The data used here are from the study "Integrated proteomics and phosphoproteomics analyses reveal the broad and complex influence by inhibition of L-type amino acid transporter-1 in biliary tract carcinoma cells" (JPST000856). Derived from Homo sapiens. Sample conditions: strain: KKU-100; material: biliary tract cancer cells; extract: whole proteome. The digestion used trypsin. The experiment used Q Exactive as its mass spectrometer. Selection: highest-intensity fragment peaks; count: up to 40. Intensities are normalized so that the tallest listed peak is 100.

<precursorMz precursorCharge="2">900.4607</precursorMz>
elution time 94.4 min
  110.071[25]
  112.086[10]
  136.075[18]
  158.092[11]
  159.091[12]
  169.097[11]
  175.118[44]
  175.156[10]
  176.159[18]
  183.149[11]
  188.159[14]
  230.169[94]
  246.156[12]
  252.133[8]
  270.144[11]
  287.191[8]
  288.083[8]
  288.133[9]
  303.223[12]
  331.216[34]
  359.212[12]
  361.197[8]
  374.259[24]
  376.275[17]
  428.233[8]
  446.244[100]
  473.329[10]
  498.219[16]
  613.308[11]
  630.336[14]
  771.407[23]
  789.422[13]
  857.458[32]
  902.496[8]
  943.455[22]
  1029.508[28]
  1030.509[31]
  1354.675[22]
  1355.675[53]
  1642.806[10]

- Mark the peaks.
  175.12,y1 +R
361.20,y2 +W
630.34,y5 +PAT
857.46,y7 +VQ
1029.51,y9 +GD
1354.68,y12 +PLD
331.22,b1 +(tmt)-T
446.24,b2 +D
771.41,b5 +PLD
943.46,b7 +GD
158.09,y1-NH3
613.31,y5-NH3
428.23,b2-H2O
303.22,a1
169.10,internal PA
252.13,internal PAT-H2O
270.14,internal PAT
288.08,internal DGD
288.13,internal TW
498.22,internal PLDGD
112.09,imm R-NH3
159.09,imm W
230.17,cleaved tag
1030.51,y9 iso1

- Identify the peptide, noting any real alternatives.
  (tmt)-TDPLDGDVQPATWR (high, 99%)